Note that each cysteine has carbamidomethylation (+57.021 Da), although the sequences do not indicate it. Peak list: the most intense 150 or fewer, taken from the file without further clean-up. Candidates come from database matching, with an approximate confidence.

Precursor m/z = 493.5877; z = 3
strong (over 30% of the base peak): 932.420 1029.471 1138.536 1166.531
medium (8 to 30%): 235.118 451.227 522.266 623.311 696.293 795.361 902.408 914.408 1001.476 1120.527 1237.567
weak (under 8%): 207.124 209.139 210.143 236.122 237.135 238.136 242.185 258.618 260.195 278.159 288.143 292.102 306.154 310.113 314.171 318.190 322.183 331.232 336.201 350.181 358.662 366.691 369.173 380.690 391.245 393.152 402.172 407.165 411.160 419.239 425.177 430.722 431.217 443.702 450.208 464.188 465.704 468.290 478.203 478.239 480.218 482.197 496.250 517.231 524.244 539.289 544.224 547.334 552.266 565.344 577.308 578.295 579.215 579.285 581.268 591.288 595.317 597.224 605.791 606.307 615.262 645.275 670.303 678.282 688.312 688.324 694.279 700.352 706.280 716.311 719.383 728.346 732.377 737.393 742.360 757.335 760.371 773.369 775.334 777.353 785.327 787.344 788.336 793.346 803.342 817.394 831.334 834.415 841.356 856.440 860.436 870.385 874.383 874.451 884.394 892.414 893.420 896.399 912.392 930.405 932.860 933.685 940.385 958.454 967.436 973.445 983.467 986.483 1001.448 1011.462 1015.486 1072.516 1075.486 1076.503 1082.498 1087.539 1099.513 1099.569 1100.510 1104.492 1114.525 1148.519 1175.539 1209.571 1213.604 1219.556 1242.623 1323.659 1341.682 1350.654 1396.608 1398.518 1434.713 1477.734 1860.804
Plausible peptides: unknown

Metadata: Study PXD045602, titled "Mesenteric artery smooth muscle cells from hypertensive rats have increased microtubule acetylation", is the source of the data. The material is from Rattus norvegicus. Sample conditions: material: mesenteric artery; extract: anti-acetylated tubulin immunoprecipitation, trypsin and Glu-C digest. The digest was prepared with trypsin. Source instrument: timsTOF Pro. The peak lists were processed by MaxQuant, which moves fragments of known charge to their 1+ m/z.